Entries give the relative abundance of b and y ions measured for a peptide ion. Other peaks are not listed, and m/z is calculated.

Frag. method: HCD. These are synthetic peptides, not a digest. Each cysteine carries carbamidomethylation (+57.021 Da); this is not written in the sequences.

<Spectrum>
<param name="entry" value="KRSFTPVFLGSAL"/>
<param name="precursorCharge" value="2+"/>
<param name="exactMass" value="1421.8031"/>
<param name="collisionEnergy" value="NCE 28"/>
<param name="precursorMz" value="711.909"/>
<masses>132.102 203.139 285.203 290.171 347.193 359.206 372.235 408.740 460.277 482.274 519.304 538.816 567.327 607.345 610.843 620.352 646.362 706.413 717.404 803.466 816.473 904.514 963.541 1076.625 1133.647 1220.679 1291.716 1294.715</masses>
<heights>155 478 42 143 209 32 18 131 354 656 77 853 594 212 939 377 999 10 22 181 559 22 602 435 220 83 41 18</heights>
<label>"y1" "y2" "b2" "y3" "y4" "b6++" "b3" "b7++" "y5" "b8++" "b4" "b9++" "b10++" "y6" "b11++" "b5" "b12++" "y7" "b6" "y8" "b7" "y9" "b8" "b9" "b10" "b11" "b12" "y12"</label>
</Spectrum>

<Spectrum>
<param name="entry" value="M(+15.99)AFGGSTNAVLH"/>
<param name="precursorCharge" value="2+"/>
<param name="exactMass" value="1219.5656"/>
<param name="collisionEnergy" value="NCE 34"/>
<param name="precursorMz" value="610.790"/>
<masses>156.077 219.080 269.161 327.682 366.148 368.229 423.170 428.220 439.266 480.191 501.754 537.272 553.309 567.223 654.357 741.389 782.314 798.410 853.351 855.432 952.419 1002.500 1065.503 1073.537</masses>
<heights>928 999 655 4 530 173 16 11 85 11 19 3 55 5 55 40 8 92 17 316 4 172 6 36</heights>
<label>"y1" "b2" "y2" "y6++" "b3" "y3" "b4" "y9++" "y4" "b5" "y10++" "y11++" "y5" "b6" "y6" "y7" "b8" "y8" "b9" "y9" "b10" "y10" "b11" "y11"</label>
</Spectrum>

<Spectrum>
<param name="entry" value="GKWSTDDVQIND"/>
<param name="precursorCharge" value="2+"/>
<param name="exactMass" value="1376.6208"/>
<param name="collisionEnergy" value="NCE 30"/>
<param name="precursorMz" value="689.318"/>
<masses>134.045 186.124 248.088 361.172 372.203 445.206 459.235 489.230 509.235 560.283 565.777 675.310 790.337 889.405 1017.464 1130.548</masses>
<heights>85 224 999 295 63 120 77 85 96 77 52 94 258 382 856 397</heights>
<label>"y1" "b2" "y2" "y3" "b3" "b8++" "b4" "y4" "b9++" "b5" "b10++" "b6" "b7" "b8" "b9" "b10"</label>
</Spectrum>

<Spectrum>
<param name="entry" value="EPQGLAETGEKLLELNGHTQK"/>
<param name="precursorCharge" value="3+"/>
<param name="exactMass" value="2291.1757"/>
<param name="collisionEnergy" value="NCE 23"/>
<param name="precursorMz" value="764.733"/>
<masses>147.113 355.161 412.183 570.299 576.822 684.342 733.902 784.426 797.426 848.947 884.465 926.469 941.007 969.518 1033.547 1039.553</masses>
<heights>22 17 26 24 22 151 65 154 87 333 999 123 94 295 84 34</heights>
<label>"y1" "b3" "b4" "y5" "y10++" "y6" "y13++" "y14++" "y7" "y15++" "y16++" "y8" "y17++" "y18++" "y19++" "y9"</label>
</Spectrum>

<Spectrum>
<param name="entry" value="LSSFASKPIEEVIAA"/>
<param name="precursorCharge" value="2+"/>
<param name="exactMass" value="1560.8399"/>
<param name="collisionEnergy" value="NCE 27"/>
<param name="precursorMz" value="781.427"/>
<masses>161.092 201.123 274.176 288.155 373.245 435.224 506.261 530.787 593.293 595.309 644.843 701.385 721.388 736.903 841.467 931.525 969.562 1056.594 1060.567 1127.631 1189.610 1288.678 1361.731 1401.762</masses>
<heights>190 104 160 28 15 38 97 63 80 999 630 80 114 43 18 68 14 27 72 25 499 640 12 72</heights>
<label>"y2" "b2" "y3" "b3" "y4" "b4" "b5" "b10++" "b6" "b11++" "b12++" "b13++" "b7" "b14++" "y8" "b9" "y9" "y10" "b10" "y11" "b11" "b12" "y13" "b13"</label>
</Spectrum>

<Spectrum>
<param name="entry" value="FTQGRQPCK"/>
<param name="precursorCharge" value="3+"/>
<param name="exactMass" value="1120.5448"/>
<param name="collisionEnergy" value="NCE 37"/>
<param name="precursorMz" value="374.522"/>
<masses>147.113 249.123 307.143 373.192 404.196 487.745 745.377</masses>
<heights>577 147 478 188 489 123 999</heights>
<label>"y1" "b2" "y2" "y6++" "y3" "y8++" "y6"</label>
</Spectrum>